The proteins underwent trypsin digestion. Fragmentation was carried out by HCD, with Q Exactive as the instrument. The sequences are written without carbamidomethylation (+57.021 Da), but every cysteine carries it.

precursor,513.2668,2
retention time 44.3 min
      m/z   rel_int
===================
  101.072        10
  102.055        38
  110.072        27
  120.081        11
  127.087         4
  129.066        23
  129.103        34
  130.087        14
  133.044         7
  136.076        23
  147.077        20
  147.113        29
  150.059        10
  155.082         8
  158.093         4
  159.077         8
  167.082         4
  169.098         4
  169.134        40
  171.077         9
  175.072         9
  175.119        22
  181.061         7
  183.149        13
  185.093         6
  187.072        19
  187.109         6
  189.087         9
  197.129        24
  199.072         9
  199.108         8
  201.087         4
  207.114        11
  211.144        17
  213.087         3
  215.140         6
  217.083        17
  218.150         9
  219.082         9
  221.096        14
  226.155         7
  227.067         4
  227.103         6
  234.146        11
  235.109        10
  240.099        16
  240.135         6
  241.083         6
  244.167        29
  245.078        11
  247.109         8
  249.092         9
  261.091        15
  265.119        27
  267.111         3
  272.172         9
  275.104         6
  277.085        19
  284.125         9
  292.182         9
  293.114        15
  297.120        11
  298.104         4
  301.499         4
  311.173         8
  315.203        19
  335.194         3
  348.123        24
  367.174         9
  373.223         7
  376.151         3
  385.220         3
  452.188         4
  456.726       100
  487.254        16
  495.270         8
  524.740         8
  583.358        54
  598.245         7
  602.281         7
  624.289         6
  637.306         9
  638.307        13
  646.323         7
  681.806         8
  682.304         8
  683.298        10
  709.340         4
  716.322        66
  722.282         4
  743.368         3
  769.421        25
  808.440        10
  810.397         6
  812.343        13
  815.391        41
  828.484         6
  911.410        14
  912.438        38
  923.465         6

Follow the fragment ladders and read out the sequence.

The uncharged mass of the precursor at m/z 513.2668 (2+) is 1024.519 Da.

We read the y series from the C-terminus, starting from water plus a proton (19.018):
y1 147.113: +128.095 = K
y2 244.167: +97.054 = P
y3 315.203: +71.036 = A
y5 487.254: +172.051 = possibly D + G
y6 602.281: +115.027 = D
y7 716.322: +114.041 = N
y8 815.391: +99.069 = V
y9 912.438: +97.047 = P
Taking the last y ion from MH+ leaves 113.09 = L/I

The steps fix LPVND[172.051 Da]APK, where a mass stands for residues that they leave open. Any L could be I.

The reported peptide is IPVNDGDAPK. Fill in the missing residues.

GD accounts for the 172.051 gap (calc. 172.048).
The peptide's calculated mass is 1024.519 Da.

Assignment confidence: high
Marked peaks:
- 147.113: y1
- 244.167: y2
- 315.203: y3
- 487.254: y5
- 602.281: y6
- 716.322: y7
- 815.391: y8
- 912.438: y9
- 456.726: y9++
- 211.144: b2
- 129.103: y1-H2O
- 130.087: y1-NH3
- 226.155: y2-H2O
- 183.149: a2
- 284.125: int(DAP)
- 311.173: int(PVN)
- 598.245: int(PVNDGD)